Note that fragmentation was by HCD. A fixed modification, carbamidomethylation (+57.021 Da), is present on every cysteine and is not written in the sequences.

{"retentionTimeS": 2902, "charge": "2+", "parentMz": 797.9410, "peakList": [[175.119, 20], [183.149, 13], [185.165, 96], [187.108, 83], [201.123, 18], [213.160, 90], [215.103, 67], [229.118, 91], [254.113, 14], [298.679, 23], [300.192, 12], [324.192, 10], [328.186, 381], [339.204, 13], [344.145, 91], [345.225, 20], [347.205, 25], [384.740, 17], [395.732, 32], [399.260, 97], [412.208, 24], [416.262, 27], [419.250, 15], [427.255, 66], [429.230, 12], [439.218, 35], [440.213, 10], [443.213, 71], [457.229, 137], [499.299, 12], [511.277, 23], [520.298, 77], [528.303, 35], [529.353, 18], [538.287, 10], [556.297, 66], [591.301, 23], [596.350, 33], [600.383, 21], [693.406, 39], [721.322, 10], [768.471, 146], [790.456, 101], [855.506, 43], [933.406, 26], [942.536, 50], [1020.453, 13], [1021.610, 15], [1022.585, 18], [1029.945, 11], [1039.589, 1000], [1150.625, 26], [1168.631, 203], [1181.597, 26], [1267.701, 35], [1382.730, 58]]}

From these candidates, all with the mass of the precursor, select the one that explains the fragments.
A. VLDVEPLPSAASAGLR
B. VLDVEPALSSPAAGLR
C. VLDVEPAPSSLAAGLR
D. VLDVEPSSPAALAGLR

Option: D; peptide: VLDVEPSSPAALAGLR.

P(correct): 0.99
What each peak is:
175.119,y1
345.225,y3
416.262,y4
600.383,y6
768.471,y8
384.740,y8^2
855.506,y9
942.536,y10
1039.589,y11
520.298,y11^2
1168.631,y12
1267.701,y13
1382.730,y14
213.160,b2
328.186,b3
427.255,b4
556.297,b5
419.250,y9-18^2
1150.625,y12-18
538.287,b5-18
185.165,a2
300.192,a3
399.260,a4
528.303,a5
187.108,int. DV-28
201.123,int. LD-28
215.103,int. DV
229.118,int. LD
344.145,int. DVE
440.213,int. PSSPA
457.229,int. LDVE